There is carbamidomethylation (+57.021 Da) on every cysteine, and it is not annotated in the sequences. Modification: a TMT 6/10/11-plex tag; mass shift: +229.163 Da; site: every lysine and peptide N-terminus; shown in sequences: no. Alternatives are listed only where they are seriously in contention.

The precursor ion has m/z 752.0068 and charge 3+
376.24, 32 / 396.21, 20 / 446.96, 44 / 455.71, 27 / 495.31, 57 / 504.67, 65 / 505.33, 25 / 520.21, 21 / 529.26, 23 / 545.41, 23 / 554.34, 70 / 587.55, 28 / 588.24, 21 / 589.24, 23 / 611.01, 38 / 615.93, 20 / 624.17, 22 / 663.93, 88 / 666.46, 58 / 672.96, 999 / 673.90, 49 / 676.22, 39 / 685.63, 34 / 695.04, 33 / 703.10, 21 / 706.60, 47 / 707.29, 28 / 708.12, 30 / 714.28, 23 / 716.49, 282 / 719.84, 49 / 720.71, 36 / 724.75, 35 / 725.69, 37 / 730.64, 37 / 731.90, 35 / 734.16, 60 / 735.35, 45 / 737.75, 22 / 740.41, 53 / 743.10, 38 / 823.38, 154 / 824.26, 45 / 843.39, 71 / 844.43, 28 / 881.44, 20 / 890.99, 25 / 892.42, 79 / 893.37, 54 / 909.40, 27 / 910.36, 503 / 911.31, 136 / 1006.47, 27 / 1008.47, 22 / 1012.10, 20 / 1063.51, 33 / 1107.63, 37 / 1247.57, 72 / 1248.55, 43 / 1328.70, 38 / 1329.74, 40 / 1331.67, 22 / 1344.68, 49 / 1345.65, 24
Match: CDNGFSPPSGYSW(kyn)DYLR, probability 0.80; or another sequence or form, probability 0.20
Observed mass: 2252.999 Da
Explained peaks: 505.33 is b2 | 663.93 is y11-18^2 | 672.96 is y11^2 | 676.22 is b4 | 716.49 is y12^2 | 823.38 is b5 | 824.26 is b5 M+1 | 843.39 is y6 | 844.43 is y6 M+1 | 892.42 is b6-18 | 910.36 is b6 | 911.31 is b6 M+1 | 1006.47 is y7 | 1063.51 is y8 | 1247.57 is y10 | 1344.68 is y11 | 1345.65 is y11 M+1

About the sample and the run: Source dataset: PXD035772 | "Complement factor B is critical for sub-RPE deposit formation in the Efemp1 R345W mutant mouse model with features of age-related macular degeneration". The sample originates from Mus musculus. Proteins were cut into peptides with trypsin. Instrument = Orbitrap Fusion Lumos; fragmentation = CID. Fragments were measured at unit resolution, so match them within 0.5 m/z.